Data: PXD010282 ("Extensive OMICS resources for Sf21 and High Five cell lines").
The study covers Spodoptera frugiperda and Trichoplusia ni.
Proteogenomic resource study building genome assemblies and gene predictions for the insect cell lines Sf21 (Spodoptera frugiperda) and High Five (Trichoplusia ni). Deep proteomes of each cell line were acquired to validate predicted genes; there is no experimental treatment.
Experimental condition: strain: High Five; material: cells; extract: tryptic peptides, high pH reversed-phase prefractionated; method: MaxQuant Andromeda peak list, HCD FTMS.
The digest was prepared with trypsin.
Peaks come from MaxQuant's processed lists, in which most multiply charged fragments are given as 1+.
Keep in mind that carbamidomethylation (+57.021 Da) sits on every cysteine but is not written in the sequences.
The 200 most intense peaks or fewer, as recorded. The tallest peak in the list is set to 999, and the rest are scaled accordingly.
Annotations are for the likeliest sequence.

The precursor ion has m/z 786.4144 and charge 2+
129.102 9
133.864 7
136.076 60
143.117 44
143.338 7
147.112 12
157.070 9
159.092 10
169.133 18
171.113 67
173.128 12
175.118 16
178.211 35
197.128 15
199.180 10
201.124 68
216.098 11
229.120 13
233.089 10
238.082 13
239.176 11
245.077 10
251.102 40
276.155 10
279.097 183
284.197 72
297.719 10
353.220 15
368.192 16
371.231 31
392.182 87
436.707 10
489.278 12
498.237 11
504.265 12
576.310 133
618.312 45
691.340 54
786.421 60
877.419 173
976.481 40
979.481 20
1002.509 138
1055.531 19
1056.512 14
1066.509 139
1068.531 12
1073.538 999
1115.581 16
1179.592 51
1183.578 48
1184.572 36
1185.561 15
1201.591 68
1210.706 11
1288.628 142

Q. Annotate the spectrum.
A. 1073.538 y9; 877.419 y7; 1288.628 y11; 1066.509 b10-NH3; 576.310 y5; 284.197 b3; 201.124 internal-LS; 1201.591 y10; 171.113 b2; 691.340 y6; 1183.578 y10-H2O; 143.117 a2; 976.481 y8; 1184.572 y10-H2O isotope; 371.231 b4; 979.481 b9-NH3; 1055.531 y9-H2O; 169.133 internal-PV-CO; 175.118 y1; 353.220 b4-H2O; 197.128 internal-PV; 1056.512 y9-NH3; 173.128 internal-LS-CO; 489.278 y4; 216.098 internal-SQ; 498.237 internal-PVWD; 159.092 imm W

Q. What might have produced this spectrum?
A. GLLSQPVWDSSLNR
Confidence: good
Runners-up: GLISQPVWDSSLNR - speculative
The sequence fits with Ile and with Leu.

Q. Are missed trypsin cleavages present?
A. There are none.

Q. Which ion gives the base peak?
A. The ion y9 gives the peak at m/z 1073.538; it corresponds to the last 9 residues (PVWDSSLNR), charge 1+.

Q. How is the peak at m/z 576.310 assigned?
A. m/z 576.310 is due to y5, that is, the last 5 residues (SSLNR), charge 1+.